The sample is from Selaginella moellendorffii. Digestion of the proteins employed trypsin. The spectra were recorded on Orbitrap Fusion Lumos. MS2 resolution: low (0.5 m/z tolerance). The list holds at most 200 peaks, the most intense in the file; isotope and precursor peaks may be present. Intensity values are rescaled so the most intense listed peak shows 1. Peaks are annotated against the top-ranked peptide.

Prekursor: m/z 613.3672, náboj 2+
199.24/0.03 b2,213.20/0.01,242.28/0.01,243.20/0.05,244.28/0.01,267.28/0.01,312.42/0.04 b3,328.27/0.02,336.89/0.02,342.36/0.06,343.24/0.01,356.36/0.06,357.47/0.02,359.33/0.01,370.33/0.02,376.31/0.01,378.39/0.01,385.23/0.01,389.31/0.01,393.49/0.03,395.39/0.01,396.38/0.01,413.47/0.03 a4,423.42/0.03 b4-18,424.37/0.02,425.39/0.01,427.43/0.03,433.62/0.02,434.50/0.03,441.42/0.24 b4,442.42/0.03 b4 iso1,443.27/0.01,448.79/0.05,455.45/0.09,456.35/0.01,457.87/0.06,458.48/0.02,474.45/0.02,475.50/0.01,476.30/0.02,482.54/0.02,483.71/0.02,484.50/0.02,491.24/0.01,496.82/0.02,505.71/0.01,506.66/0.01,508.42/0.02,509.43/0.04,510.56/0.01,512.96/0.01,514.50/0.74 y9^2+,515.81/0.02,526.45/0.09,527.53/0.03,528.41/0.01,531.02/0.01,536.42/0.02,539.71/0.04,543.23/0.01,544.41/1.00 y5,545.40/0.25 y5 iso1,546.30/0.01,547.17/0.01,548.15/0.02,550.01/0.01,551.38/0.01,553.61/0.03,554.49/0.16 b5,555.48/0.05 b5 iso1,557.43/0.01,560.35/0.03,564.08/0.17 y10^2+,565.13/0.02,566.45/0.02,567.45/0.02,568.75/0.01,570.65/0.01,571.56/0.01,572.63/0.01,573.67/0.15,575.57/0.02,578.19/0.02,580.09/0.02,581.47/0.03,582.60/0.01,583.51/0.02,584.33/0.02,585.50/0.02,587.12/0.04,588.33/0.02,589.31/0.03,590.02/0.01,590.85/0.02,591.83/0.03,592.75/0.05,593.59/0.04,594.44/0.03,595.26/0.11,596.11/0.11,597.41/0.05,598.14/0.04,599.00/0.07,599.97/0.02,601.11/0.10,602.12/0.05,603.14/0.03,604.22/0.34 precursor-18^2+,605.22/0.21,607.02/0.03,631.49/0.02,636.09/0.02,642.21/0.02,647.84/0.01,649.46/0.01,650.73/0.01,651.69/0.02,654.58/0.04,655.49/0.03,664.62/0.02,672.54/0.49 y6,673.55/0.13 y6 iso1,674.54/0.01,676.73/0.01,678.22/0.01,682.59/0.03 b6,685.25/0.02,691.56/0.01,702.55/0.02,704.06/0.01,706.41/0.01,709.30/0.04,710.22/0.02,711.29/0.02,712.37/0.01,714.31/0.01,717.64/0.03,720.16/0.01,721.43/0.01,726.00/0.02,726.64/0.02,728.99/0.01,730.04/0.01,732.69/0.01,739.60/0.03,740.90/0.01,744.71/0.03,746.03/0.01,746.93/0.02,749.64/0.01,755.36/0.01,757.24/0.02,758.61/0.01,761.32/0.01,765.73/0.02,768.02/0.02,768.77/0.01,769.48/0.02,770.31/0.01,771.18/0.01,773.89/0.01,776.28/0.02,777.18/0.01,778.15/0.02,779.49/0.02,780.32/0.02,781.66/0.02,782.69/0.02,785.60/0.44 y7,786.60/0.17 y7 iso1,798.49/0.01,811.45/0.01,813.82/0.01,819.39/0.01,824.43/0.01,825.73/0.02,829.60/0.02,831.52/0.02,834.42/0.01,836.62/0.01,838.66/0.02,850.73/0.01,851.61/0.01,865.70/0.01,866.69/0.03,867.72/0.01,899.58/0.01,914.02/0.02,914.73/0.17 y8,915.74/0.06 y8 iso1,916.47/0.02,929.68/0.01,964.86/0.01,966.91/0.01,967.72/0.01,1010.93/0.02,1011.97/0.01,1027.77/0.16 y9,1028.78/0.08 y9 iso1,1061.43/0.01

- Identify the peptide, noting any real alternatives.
  VVLELKPANSR
Confidence: confident

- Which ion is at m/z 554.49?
  m/z 554.49, ion b5, the first 5 residues (VVLEL), charge 1+.

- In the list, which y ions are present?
  y5, y6, y7, y8, y9 and y10.

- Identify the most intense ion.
  m/z 544.41 is identified as y5, representing the last 5 residues (PANSR), charge 1+.

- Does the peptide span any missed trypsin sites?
  Count: 0.